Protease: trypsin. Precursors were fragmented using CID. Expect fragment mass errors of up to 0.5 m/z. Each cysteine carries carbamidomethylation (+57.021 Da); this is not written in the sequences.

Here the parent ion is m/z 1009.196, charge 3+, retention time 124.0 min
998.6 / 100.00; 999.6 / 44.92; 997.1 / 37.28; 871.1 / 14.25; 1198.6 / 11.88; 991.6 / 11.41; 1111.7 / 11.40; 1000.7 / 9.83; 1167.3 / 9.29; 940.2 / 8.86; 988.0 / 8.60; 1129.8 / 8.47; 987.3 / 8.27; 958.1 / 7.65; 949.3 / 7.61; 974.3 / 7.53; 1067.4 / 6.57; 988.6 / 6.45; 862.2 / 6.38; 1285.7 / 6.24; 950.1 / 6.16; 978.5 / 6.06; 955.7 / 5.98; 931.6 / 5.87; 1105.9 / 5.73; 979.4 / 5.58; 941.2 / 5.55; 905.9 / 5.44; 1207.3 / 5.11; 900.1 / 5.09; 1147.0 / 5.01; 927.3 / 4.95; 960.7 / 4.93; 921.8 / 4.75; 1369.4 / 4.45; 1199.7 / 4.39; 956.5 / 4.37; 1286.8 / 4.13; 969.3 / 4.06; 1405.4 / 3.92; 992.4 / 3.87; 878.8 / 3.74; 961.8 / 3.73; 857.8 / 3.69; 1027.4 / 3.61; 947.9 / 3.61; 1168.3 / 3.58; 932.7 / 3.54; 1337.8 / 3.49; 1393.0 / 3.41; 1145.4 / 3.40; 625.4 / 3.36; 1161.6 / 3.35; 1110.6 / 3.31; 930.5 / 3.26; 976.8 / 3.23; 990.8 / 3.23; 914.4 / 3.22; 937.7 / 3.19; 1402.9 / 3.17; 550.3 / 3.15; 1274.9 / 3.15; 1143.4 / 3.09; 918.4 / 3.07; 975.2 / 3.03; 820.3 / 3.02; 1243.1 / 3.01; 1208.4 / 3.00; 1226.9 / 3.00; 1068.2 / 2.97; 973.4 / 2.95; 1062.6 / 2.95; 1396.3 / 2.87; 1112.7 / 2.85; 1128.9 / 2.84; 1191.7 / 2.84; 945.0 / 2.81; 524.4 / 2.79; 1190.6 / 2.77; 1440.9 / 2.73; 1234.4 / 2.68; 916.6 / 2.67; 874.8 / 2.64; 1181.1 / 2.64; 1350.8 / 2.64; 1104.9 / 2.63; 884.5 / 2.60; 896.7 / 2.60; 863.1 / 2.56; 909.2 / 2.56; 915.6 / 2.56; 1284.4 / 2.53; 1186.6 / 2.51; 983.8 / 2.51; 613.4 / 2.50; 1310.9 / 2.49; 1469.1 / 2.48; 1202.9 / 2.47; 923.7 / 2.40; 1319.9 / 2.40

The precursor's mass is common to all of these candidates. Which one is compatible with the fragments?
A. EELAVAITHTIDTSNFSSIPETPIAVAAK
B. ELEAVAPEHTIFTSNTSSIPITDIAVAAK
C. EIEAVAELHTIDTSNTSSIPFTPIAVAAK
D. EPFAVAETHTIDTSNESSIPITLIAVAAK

Answer: B
Compare the matched b and y ions: 9 for A, 20 for B, 11 for C and 7 for D.

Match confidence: 99%
Peak identities:
613.4,b6
871.1,b16 2+
998.6,y10
999.6,y10 isotope
1111.7,y11
1112.7,y11 isotope
1190.6,b11
1198.6,y12
1199.7,y12 isotope
1285.7,y13
1286.8,y13 isotope